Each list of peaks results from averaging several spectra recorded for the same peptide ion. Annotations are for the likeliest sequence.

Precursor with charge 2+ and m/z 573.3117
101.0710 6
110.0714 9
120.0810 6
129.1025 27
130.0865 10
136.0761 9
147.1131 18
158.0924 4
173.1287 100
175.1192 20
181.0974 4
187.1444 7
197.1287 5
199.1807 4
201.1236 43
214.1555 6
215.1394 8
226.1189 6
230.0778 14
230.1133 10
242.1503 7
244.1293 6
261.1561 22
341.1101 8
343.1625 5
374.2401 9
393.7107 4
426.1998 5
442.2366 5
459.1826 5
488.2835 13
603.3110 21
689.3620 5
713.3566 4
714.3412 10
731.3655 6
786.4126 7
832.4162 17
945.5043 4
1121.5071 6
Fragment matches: y1 +K (147.1131), y2 +N (261.1561), y3 +I (374.2401), y4 +N (488.2835), y5 +N[Deamidated] (603.3110), y6 +Q (731.3655), y7 +T (832.4162), y8 +I (945.5043), b2 +SL (201.1236), y1-H2O (129.1025), y1-NH3 (130.0865), y2-NH3 (244.1293), y6-NH3 (714.3412), a2 (173.1287), int IT-CO (187.1444), int IT-H2O (197.1287), int IT (215.1394), int N[Deamidated]N (230.0778), int TQ (230.1133), int N[Deamidated]NI (343.1625), int TQN[Deamidated]N (459.1826), immonium Q (101.0710)
Proposed sequence: SLITQN[Deamidated]NINK - 95%; SLITQNN[Deamidated]INK - 5%
Same sequence; the site is what is uncertain.
Share of listed intensity explained: 75%; Protein match: Flagellin (fliC, P04949); Position in protein: 11-20

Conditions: Source species: Escherichia coli. The fragments were produced by HCD.